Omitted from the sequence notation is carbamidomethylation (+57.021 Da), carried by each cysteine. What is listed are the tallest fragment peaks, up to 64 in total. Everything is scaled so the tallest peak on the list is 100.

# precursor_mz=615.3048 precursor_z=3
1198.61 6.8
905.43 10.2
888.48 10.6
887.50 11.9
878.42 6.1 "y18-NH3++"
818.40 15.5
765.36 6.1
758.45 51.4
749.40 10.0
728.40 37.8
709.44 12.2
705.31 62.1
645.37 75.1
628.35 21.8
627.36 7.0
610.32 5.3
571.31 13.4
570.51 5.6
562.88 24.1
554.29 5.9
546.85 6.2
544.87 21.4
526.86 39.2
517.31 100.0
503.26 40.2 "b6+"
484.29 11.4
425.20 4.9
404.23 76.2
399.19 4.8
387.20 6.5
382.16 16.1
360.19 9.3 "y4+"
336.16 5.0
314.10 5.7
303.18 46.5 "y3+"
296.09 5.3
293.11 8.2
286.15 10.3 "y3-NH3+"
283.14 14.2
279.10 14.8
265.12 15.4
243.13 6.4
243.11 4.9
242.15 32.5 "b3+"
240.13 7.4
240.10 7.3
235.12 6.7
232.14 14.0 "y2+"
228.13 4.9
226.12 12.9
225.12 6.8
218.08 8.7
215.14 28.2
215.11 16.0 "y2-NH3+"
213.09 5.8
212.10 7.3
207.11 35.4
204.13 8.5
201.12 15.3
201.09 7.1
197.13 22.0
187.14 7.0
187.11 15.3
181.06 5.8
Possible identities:
#1 ALGGFGFGSRAFMGQGAGR: 0.90
Chemical formula: C81H122N26O22S
Theoretical neutral mass: 1842.8948 Da
Precursor error: -1.2 ppm
Explained intensity: 15%
Bonds covered: 5 of 18
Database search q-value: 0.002
Protein match: Keratin, type II cytoskeletal 79 (KRT79, Q5XKE5)
Location: 84-102
Organism: Homo sapiens
Neutral mass: 1842.893 Da
Residues whose order the peaks leave open: A1-G3, G4-G6, F7-Q15, G18-R19

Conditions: Derived from Homo sapiens. Sample conditions: strain: SupT1; material: Flag immunoprecipitate from cell lysate. Proteolytic enzyme: trypsin. What were the spectra measured on? Q Exactive. Charge deconvolution was applied to those fragments whose charge was readable.